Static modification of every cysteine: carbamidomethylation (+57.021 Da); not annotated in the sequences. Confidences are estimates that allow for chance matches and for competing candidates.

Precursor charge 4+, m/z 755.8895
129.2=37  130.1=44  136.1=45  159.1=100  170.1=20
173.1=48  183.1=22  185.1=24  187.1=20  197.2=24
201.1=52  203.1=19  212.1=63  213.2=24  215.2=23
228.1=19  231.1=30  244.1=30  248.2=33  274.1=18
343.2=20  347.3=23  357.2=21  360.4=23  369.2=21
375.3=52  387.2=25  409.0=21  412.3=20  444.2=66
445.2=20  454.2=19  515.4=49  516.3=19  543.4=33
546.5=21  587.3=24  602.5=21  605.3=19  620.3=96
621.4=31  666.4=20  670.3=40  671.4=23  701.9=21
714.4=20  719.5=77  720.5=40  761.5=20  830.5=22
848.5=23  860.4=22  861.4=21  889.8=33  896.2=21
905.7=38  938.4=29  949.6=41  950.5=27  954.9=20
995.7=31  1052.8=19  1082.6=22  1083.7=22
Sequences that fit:
#1 AEWGVPNYPVVPGHEIAGVVTEVGSEVTK [90%]
Modifications: none | Formula: C137H210N34O43 | Intensity explained: 46% | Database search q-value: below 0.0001 | From protein: NADP-dependent alcohol dehydrogenase C 1 (adhc1, P0CH36) | Protein positions: 50-78 | Organism: Mycolicibacterium smegmatis | Order not fixed by the main ion series: A1-E2, P6-Y8, P9-V20, G24-E26, T28-K29
Marked peaks:
129.2	y(1)-H2O
136.1	immonium Y
159.1	immonium W
173.1	a(2)
183.1	b(2)-H2O
201.1	b(2)
248.2	y(2)
347.3	y(3)
360.4	y(7)++
369.2	b(3)-H2O
387.2	b(3)
444.2	b(4)
445.2	b(4) 13C
543.4	b(5)
620.3	y(6)
621.4	y(6) 13C
719.5	y(7)
720.5	y(7) 13C
830.5	y(8)-H2O
848.5	y(8)
949.6	y(9)
950.5	y(9) 13C
1052.8	y(21)++

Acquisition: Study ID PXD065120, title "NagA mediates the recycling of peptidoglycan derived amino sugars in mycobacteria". Sample from Mycolicibacterium smegmatis. Sample details: material: whole cells; medium: Middlebrook 7H9; time: mid-exponential phase (OD600 0.8); genotype: wild type. Protein digestion was performed with trypsin. Acquired on Orbitrap Fusion. Fragment masses are of low resolution, good to about 0.5 m/z.